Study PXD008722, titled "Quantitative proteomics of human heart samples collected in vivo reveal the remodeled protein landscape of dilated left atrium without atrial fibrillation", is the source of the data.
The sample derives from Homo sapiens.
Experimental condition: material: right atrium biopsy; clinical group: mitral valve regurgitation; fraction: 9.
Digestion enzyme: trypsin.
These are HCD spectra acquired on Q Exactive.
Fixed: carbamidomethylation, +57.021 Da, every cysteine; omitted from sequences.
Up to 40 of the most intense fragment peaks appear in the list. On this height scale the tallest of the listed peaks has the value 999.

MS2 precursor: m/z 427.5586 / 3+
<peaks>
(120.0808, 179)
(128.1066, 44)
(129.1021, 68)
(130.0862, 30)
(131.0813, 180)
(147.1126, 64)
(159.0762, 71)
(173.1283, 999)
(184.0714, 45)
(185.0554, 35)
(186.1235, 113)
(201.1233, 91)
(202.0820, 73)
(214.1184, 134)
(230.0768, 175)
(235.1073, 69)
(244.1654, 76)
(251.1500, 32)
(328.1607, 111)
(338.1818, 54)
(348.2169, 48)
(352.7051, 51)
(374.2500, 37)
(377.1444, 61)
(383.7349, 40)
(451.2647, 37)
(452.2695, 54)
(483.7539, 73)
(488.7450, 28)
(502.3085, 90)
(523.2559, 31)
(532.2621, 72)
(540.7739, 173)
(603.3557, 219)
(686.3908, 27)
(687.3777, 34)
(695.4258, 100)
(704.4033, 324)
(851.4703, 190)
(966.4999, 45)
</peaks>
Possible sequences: {"SLNDFTTQRAK": "99%"}
Modified residues: none | Formula: C54H89N17O19 | Theoretical neutral mass: 1279.6521 Da | Error: +1.5 ppm | Matched intensity: 71% | Bonds covered: 9 of 10 | Species: Homo sapiens | Measured neutral mass: 1279.654 Da | Residues the ladder does not order: S1-L2
Peak labels: immonium F = 120.0808, y1-H2O = 129.1021, y1-NH3 = 130.0862, y1 = 147.1126, a2 = 173.1283, b2 = 201.1233, internal ND-CO = 202.0820, internal ND = 230.0768, y6^2 = 352.7051, y3 = 374.2500, internal NDF = 377.1444, y8^2 = 483.7539, y4 = 502.3085, b9-H2O^2 = 523.2559, b9^2 = 532.2621, y9^2 = 540.7739, y5 = 603.3557, y6-H2O = 686.3908, y6-NH3 = 687.3777, y6 = 704.4033, y7 = 851.4703, y8 = 966.4999